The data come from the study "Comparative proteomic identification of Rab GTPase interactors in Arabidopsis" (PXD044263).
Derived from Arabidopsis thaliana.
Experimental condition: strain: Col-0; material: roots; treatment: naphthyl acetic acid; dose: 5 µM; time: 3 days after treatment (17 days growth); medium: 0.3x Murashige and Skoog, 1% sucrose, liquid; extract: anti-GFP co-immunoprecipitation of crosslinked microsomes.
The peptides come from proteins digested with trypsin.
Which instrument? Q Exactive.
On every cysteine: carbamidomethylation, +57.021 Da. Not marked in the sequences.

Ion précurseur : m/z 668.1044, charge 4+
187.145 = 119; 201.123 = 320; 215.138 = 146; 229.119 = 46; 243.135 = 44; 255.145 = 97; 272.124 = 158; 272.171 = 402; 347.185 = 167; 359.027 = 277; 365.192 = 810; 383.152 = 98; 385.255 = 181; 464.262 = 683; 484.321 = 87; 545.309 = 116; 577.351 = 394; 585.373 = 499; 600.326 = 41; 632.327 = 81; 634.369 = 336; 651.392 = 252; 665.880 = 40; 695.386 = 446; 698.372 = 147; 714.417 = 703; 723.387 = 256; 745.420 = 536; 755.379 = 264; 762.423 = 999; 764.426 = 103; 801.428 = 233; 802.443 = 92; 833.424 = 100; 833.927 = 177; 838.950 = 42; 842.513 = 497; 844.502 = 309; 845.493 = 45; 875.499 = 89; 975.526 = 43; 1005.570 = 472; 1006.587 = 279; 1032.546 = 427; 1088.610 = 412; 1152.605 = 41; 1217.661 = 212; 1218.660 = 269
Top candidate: NLHVLGQIEGVDLEM(ox)YKETVLPR 0.99
Modified residues: oxidation on M15
Explained intensity: 69%
Backbone bonds with an ion: 16 of 22
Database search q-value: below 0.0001
Observed mass: 2668.388 Da
Labelled peaks: 272.171 is y2 +PR, 385.255 is y3 +L, 484.321 is y4 +V, 585.373 is y5 +T, 714.417 is y6 +E, 842.513 is y7 +K, 1005.570 is y8 +Y, 1152.605 is y9 +M(ox), 755.379 is y12^2 +DLE, 833.424 is y14^2 +GV, 365.192 is b3 +NLH, 464.262 is b4 +V, 577.351 is b5 +L, 634.369 is b6 +G, 762.423 is b7 +Q, 875.499 is b8 +I, 255.145 is y2-NH3, 1088.610 is y9-CH4SO, 632.327 is y10-H2O^2, 723.387 is y12-CH4SO^2, 801.428 is y14-CH4SO^2, 347.185 is b3-H2O, 201.123 is int. TV, 215.138 is int. IE-CO, 229.119 is int. DL, 243.135 is int. IE, 272.124 is int. GVD, 833.927 is y14^2+i